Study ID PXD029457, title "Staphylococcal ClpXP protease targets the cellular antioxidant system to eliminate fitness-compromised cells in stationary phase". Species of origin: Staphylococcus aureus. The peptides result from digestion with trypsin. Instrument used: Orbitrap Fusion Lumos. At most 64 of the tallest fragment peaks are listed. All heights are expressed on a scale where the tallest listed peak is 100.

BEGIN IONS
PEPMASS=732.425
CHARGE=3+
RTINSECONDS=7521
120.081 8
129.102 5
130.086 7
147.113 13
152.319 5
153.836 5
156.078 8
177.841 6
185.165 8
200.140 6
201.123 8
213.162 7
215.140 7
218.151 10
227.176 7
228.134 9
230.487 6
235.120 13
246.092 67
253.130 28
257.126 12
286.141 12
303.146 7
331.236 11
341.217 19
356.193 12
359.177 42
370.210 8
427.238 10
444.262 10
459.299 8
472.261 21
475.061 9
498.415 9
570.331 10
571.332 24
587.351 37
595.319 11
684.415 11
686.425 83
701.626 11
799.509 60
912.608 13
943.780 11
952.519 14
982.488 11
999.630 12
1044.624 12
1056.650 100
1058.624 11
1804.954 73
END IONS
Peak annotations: y10+ at 1056.650 | y6+ at 686.425 | b2+ at 246.092 | y7+ at 799.509 | b3+ at 359.177 | y5+ at 587.351 | b5+ at 571.332 | b4+ at 472.261 | y1+ at 147.113 | internal-VQQ at 356.193 | internal-QQ at 257.126 | y9+ at 999.630 | y3+ at 331.236 | b6+ at 684.415 | y5-NH3+ at 570.331 | y2+ at 218.151 | internal-NI at 228.134 | y4+ at 459.299 | internal-LV-CO at 185.165 | internal-QQL at 370.210 | y2-NH3+ at 201.123 | internal-IL at 227.176 | internal-LV at 213.162 | y1-NH3+ at 130.086 | y2-H2O+ at 200.140 | y1-H2O+ at 129.102
First choice: MNILVIGANGGVGSLLVQQLAK
Est. probability: 0.99
Close rivals: -
Molecular formula: C97H171N27O28S
Intensity explained: 65%
Backbone bonds with an ion: 14 of 21
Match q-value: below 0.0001
Order taken from the database: M1-N2, G7-V12, S14-L15